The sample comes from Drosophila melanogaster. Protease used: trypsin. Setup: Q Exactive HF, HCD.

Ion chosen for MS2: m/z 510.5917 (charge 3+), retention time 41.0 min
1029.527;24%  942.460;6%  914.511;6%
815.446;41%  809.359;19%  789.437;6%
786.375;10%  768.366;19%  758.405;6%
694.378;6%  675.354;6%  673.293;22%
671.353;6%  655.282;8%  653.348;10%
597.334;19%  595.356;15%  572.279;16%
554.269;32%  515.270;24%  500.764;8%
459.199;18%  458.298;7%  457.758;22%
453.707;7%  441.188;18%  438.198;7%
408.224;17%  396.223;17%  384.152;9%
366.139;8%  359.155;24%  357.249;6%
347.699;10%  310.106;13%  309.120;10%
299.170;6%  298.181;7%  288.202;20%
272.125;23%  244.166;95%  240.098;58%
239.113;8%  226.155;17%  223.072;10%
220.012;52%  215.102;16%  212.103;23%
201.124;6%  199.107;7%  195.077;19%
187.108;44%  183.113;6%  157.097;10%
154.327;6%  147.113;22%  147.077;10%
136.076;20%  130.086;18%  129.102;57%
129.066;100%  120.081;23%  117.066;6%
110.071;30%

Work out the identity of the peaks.
147.113	y1+
244.166	y2+
357.249	y3+
458.298	y4+
595.356	y5+
298.181	y5++
815.446	y7+
408.224	y7++
914.511	y8+
457.758	y8++
1029.527	y9+
515.270	y9++
129.102	y1-H2O+
130.086	y1-NH3+
226.155	y2-H2O+
240.098	b2-H2O+
384.152	b4-H2O+
272.125	internal GVD
359.155	internal SGVD
459.199	internal GYHT
110.071	imm(H)
136.076	imm(Y)

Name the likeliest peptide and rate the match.
1. EQSGVDVGYHTIPK, probability 99%

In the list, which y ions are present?
y1, y2, y3, y4, y5, y7, y8 and y9.

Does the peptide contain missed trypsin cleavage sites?
There are none.

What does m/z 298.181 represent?
The ion y5++ accounts for m/z 298.181: the last 5 residues (HTIPK), charge 2+.